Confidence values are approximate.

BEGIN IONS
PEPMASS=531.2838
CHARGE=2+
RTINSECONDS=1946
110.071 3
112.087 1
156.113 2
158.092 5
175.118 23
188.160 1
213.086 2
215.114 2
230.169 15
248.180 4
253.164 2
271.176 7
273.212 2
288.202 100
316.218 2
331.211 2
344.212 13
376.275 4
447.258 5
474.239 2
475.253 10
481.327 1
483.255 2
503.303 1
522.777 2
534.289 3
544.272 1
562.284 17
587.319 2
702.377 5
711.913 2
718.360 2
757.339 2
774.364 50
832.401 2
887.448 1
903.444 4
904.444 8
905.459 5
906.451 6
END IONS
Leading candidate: [TMT6plex]-NMSPDLR, probability 90%
Mods: a TMT 6/10/11-plex tag on the N-terminus
Theoretical neutral mass: 1060.5538 Da
Cleavages seen: 5 of 6
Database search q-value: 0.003
Order not fixed by the main ion series: P4-D5
Matched peaks:
112.087  imm R-NH3
158.092  y1-NH3+
175.118  y1+
213.086  internal-PD
230.169  tag ion
271.176  y2-NH3+
288.202  y2+
316.218  a1+
344.212  b1+
447.258  a2+
475.253  b2+
483.255  y4-NH3+
534.289  a3+
544.272  b3-H2O+
562.284  b3+
587.319  y5+
718.360  y6+
757.339  b5-NH3+
774.364  b5+
887.448  b6+

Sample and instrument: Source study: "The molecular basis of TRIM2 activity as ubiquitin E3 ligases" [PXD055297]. Species in the dataset: Homo sapiens and Mus musculus. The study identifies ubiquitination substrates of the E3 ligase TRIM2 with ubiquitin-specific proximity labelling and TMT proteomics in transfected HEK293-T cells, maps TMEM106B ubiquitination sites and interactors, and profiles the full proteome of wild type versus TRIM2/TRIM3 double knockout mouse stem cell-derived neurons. Recorded for this sample: method: TMT isobaric labelling, high pH reversed-phase fractionation, nanoLC-MS/MS DDA; fraction: fraction 7. Protein digestion was performed with trypsin. How were the ions fragmented? By HCD.